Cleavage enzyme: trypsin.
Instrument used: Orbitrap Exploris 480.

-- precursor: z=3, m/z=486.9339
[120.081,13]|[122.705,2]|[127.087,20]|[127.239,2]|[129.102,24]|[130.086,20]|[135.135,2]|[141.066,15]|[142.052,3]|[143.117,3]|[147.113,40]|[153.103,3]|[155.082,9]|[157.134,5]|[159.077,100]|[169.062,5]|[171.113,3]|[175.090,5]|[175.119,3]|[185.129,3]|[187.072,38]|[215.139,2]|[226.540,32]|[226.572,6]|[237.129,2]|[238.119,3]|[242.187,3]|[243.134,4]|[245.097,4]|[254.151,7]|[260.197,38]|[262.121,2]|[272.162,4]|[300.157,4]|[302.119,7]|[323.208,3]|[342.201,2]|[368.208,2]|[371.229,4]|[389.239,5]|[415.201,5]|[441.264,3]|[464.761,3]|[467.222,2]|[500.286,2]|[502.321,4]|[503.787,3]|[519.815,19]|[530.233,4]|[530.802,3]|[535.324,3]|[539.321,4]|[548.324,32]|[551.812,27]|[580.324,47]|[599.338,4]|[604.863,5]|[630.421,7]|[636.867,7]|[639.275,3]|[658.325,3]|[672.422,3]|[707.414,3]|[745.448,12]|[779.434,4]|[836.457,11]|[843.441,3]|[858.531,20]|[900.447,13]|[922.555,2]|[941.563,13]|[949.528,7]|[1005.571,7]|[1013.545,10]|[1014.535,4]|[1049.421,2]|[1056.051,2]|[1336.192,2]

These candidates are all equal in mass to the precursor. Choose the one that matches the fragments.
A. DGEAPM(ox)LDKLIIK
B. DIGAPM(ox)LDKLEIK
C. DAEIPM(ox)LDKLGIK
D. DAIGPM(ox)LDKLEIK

Result: D, DAIGPM(ox)LDKLEIK. How many b and y ions does each candidate match? 2 for A, 9 for B, 4 for C and 13 for D.

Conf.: firm
Peaks accounted for: 147.113 (y_1), 260.197 (y_2), 389.239 (y_3), 502.321 (y_4), 630.421 (y_5), 745.448 (y_6), 858.531 (y_7), 1005.571 (y_8), 551.812 (y_9++), 580.324 (y_10++), 636.867 (y_11++), 187.072 (b_2), 300.157 (b_3), 129.102 (y_1-H2O), 130.086 (y_1-NH3), 242.187 (y_2-H2O), 371.229 (y_3-H2O), 941.563 (y_8-CH4SO), 519.815 (y_9-CH4SO++), 548.324 (y_10-CH4SO++), 604.863 (y_11-CH4SO++), 169.062 (b_2-H2O), 159.077 (a_2), 272.162 (a_3), 127.087 (internal GP-CO), 143.117 (internal IG-CO), 155.082 (internal GP), 157.134 (internal AI-CO), 171.113 (internal IG), 185.129 (internal AI), 215.139 (internal LE-CO), 243.134 (internal LE), 245.097 (internal PM(ox)), 302.119 (internal GPM(ox)), 415.201 (internal IGPM(ox))